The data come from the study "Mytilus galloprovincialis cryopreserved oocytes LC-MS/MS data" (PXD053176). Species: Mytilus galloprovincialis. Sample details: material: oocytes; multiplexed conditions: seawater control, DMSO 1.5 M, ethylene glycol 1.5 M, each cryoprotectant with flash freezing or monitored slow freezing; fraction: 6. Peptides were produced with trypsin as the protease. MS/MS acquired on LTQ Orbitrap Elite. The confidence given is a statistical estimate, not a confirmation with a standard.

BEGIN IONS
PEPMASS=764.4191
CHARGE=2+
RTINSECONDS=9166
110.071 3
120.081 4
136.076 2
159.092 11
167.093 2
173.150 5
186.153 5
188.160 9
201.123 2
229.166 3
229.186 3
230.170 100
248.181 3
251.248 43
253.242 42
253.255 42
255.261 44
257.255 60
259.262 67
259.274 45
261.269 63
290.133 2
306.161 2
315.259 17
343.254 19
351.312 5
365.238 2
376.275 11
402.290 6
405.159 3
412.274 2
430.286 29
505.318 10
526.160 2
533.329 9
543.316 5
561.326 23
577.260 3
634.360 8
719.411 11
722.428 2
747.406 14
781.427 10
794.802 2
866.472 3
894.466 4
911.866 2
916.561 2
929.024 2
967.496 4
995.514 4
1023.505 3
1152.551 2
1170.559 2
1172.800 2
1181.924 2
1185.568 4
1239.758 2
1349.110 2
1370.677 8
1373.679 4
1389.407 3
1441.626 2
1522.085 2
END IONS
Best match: [TMT6plex]-LSMWFEEK[TMT6plex] (99%)
Mods: a TMT 6/10/11-plex tag on the N-terminus and a TMT 6/10/11-plex tag on K8
Formula: C66[13C]8H112N12[15N]2O18S
Monoisotopic mass: 1526.8209 Da
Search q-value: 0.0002
Protein's organism: Mytilus galloprovincialis
Stretches of unproven order: none
Assigned peaks: imm F (120.081) | imm W (159.092) | cleaved tag (230.170) | a1 (315.259) | b1 (343.254) | y1 (376.275) | a2 (402.290) | int SMW (405.159) | b2-H2O (412.274) | b2 (430.286) | y2 (505.318) | a3 (533.329) | b3-H2O (543.316) | b3 (561.326) | y3 (634.360) | a4 (719.411) | b4 (747.406) | y4 (781.427) | b5 (894.466) | a6 (995.514) | b6 (1023.505) | b7 (1152.551) | y7 (1185.568)